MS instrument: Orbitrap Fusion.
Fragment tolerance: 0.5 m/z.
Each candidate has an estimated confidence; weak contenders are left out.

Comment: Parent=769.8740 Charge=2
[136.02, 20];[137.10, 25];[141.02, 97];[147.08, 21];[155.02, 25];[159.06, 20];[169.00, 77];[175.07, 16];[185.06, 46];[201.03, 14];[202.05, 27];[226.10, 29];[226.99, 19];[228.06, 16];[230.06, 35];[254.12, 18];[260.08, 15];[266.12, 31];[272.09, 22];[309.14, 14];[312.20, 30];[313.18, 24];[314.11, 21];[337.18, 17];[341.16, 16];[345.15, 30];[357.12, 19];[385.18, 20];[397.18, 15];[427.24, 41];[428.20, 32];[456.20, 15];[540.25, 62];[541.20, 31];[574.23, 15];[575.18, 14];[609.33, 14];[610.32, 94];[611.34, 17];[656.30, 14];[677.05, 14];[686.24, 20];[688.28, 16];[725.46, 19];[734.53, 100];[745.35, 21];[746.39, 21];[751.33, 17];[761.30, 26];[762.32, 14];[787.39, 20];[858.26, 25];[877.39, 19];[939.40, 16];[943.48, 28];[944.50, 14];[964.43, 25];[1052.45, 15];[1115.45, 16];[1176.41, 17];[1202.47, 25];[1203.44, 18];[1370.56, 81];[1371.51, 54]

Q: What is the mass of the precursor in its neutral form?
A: Neutral mass = 2 × (m/z − 1.00728) = 1537.733 Da.

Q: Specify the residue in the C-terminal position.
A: Lysine (K).

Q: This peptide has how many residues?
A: Peptide length = 15 residues.

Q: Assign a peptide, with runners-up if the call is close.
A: APPASGDGFEPQMVK[Label:13C(6)15N(2)], 99%

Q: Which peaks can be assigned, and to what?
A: y1-H2O = 137.10 | a2 = 141.02 | y1 = 155.02 | b2 = 169.00 | y2 = 254.12 | b3 = 266.12 | a4 = 309.14 | b4 = 337.18 | y3 = 385.18 | y5 = 610.32 | y5 isotope = 611.34 | y14++ = 734.53 | y8 = 943.48 | y8 isotope = 944.50 | y10 = 1115.45 | y11 = 1202.47 | y11 isotope = 1203.44 | y13 = 1370.56 | y13 isotope = 1371.51